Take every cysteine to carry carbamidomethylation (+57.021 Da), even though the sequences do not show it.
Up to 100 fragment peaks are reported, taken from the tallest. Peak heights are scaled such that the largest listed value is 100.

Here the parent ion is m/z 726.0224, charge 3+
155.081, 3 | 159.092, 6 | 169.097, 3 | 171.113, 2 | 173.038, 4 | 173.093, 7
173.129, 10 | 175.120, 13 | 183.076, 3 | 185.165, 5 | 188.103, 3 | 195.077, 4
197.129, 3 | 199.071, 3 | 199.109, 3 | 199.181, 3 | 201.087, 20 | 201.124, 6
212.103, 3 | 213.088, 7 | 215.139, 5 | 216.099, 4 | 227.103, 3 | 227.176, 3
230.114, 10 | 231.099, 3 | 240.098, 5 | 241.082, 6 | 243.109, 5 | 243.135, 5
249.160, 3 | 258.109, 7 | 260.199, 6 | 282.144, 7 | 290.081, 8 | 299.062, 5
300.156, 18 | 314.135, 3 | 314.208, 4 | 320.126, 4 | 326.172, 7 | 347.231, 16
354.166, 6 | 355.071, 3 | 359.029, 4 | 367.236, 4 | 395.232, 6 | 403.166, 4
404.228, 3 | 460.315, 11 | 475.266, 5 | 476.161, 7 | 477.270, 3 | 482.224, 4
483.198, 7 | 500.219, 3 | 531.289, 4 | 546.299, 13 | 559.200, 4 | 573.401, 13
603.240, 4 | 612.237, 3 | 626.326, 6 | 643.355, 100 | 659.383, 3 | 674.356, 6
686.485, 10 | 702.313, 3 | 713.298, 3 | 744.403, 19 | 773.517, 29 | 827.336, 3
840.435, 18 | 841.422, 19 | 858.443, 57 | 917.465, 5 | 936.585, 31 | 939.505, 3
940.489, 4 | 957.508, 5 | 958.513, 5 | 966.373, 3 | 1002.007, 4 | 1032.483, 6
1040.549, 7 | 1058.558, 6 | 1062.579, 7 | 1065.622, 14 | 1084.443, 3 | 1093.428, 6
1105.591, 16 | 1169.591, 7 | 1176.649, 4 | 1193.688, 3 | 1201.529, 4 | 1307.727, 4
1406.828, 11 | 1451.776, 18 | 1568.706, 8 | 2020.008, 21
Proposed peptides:
* EAVICEWTETVNTPAAQTR (highly likely)
Mods: only the fixed ones
Molecular formula: C92H146N26O33S
Monoisotopic mass: 2175.0266 Da
Intensity explained: 52%
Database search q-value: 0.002
Residues whose order the peaks leave open: E1-A2, I4-E6, W7-E9, Q17-T18
Ions assigned: Imm-W (159.092), PA internal (169.097), AV internal (171.113), a2 (173.093), TV-CO internal (173.129), y1 (175.120), b2-H2O (183.076), NT-CO internal (188.103), TP internal (199.109), b2 (201.087), TV internal (201.124), QT-H2O internal (212.103), TE-H2O internal (213.088), NT internal (216.099), QT internal (230.114), TE internal (231.099), b3-H2O (282.144), CE internal (290.081), b3 (300.156), b4-H2O (395.232), ICE internal (403.166), y3 (404.228), y4 (475.266), CEW internal (476.161), y5 (546.299), y6-NH3 (626.326), y6 (643.355), b6 (702.313), y7 (744.403), y8-H2O (840.435), y8-NH3 (841.422), y8 (858.443), y9-H2O (939.505), y9-NH3 (940.489), y9 (957.508), y9 isotope (958.513), y10-H2O (1040.549), y10 (1058.558), y11-H2O (1169.591), b10-H2O (1201.529)

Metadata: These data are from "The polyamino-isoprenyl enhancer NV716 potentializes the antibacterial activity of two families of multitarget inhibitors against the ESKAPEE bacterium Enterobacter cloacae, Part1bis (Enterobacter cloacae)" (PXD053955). Species sampled: Enterobacter cloacae. The sample: strain: ATCC 23355; material: cell lysate; extract: streptavidin enrichment of click-labelled proteins. Protein cleavage by trypsin. The peptides were measured on Q Exactive Plus. These are deconvoluted peaks, so an ion of higher charge, the precursor included, can appear at its 1+ m/z.